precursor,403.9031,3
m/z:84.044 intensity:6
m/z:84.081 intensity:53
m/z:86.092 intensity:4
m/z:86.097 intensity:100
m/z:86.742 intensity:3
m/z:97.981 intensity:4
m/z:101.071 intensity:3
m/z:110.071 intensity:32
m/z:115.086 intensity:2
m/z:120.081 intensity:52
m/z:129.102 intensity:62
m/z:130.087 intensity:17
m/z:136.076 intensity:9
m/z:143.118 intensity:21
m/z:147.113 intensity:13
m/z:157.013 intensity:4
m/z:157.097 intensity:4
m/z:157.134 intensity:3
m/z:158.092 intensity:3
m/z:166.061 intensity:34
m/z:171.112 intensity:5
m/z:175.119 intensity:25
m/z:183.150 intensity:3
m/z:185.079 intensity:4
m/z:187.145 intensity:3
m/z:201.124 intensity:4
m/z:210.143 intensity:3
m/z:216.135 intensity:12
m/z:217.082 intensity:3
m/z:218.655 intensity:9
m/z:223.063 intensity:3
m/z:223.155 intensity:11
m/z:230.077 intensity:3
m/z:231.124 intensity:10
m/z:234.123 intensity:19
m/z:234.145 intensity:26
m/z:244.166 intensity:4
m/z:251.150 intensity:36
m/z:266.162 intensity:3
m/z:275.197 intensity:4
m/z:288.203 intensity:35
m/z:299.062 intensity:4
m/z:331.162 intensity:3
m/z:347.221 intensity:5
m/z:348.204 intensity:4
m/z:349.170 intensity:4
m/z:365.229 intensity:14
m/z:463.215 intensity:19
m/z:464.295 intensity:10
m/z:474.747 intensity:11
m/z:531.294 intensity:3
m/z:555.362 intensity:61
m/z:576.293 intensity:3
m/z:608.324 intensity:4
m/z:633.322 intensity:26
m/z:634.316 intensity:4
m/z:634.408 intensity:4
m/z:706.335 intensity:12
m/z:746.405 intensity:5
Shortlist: {"KHVVLGINDSK": 0.99}
Bonds covered: 9 of 10; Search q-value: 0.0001; Protein: Nucleolar protein 56 (nol-56, Q21276); Protein's organism: Caenorhabditis elegans; Observed mass: 1208.687 Da; Stretches of unproven order: K1-H2
Identified fragments:
m/z:84.044 intensity:6 id:?
m/z:84.081 intensity:53 id:imm(K-NH3)
m/z:86.092 intensity:4 id:?
m/z:86.097 intensity:100 id:imm(L/I)
m/z:86.742 intensity:3 id:?
m/z:97.981 intensity:4 id:?
m/z:101.071 intensity:3 id:?
m/z:110.071 intensity:32 id:imm(H)
m/z:115.086 intensity:2 id:?
m/z:120.081 intensity:52 id:?
m/z:129.102 intensity:62 id:y1-H2O+
m/z:130.087 intensity:17 id:y1-NH3+
m/z:136.076 intensity:9 id:?
m/z:143.118 intensity:21 id:?
m/z:147.113 intensity:13 id:y1+
m/z:157.013 intensity:4 id:?
m/z:157.097 intensity:4 id:?
m/z:157.134 intensity:3 id:?
m/z:158.092 intensity:3 id:?
m/z:166.061 intensity:34 id:?
m/z:171.112 intensity:5 id:?
m/z:175.119 intensity:25 id:?
m/z:183.150 intensity:3 id:?
m/z:185.079 intensity:4 id:?
m/z:187.145 intensity:3 id:?
m/z:201.124 intensity:4 id:?
m/z:210.143 intensity:3 id:?
m/z:216.135 intensity:12 id:y2-H2O+
m/z:217.082 intensity:3 id:?
m/z:218.655 intensity:9 id:?
m/z:223.063 intensity:3 id:?
m/z:223.155 intensity:11 id:?
m/z:230.077 intensity:3 id:?
m/z:231.124 intensity:10 id:?
m/z:234.123 intensity:19 id:?
m/z:234.145 intensity:26 id:y2+
m/z:244.166 intensity:4 id:?
m/z:251.150 intensity:36 id:?
m/z:266.162 intensity:3 id:b2+
m/z:275.197 intensity:4 id:?
m/z:288.203 intensity:35 id:?
m/z:299.062 intensity:4 id:?
m/z:331.162 intensity:3 id:y3-H2O+
m/z:347.221 intensity:5 id:b3-H2O+
m/z:348.204 intensity:4 id:b3-NH3+
m/z:349.170 intensity:4 id:y3+
m/z:365.229 intensity:14 id:b3+
m/z:463.215 intensity:19 id:y4+
m/z:464.295 intensity:10 id:b4+
m/z:474.747 intensity:11 id:?
m/z:531.294 intensity:3 id:?
m/z:555.362 intensity:61 id:?
m/z:576.293 intensity:3 id:y5+
m/z:608.324 intensity:4 id:?
m/z:633.322 intensity:26 id:y6+
m/z:634.316 intensity:4 id:?
m/z:634.408 intensity:4 id:b6+
m/z:706.335 intensity:12 id:?
m/z:746.405 intensity:5 id:y7+

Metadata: Sample organism: Caenorhabditis elegans. Experimental condition: material: whole animals, neuronal proteins labelled by TurboID; genotype: pkc-1(nj3) loss of function; pan-neuronal TurboID; time: young adult; extract: streptavidin-enriched proteins, total peptides. Digestion of the proteins employed trypsin. MS2 spectra: HCD, acquired on Q Exactive HF.